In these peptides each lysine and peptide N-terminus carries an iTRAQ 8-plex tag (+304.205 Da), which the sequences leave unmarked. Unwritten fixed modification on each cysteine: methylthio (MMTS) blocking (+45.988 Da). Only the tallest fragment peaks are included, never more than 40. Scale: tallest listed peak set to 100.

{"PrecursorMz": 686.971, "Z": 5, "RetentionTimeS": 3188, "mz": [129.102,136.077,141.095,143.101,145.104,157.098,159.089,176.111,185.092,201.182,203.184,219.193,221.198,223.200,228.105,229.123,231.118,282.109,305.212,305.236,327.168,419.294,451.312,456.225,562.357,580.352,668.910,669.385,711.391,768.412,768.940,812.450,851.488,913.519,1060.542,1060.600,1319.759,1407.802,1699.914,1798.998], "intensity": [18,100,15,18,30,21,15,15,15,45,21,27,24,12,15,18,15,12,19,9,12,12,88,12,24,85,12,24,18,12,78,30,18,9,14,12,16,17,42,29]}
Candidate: IKWGDAGAEYVVESTGVFTTMEK (good, 90%)
Elemental formula: C134[13C]21H244N35[15N]3O46S
Backbone bonds with an ion: 9 of 22
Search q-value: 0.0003
Protein: Glyceraldehyde-3-phosphate dehydrogenase (GAPDH, P04406)
Species: Homo sapiens
Measured neutral mass: 3429.819 Da
Order not shown by the fragments: I1-A8, V12-V17, F18-T19
What each peak is: 136.077 immonium Y | 159.089 immonium W | 305.212 tag ion | 451.312 y1+ | 562.357 y2-H2O+ | 580.352 y2+ | 711.391 y3+ | 768.940 b9++ | 812.450 y4+ | 1060.542 y6+ | 1319.759 b7-NH3+ | 1407.802 b8+ | 1699.914 b10+ | 1798.998 b11+

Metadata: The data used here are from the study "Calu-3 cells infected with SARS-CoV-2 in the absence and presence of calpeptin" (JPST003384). The specimen is from Homo sapiens. The sample: strain: Calu-3; material: cells. Digestion: trypsin. Note that the instrument was TripleTOF 5600.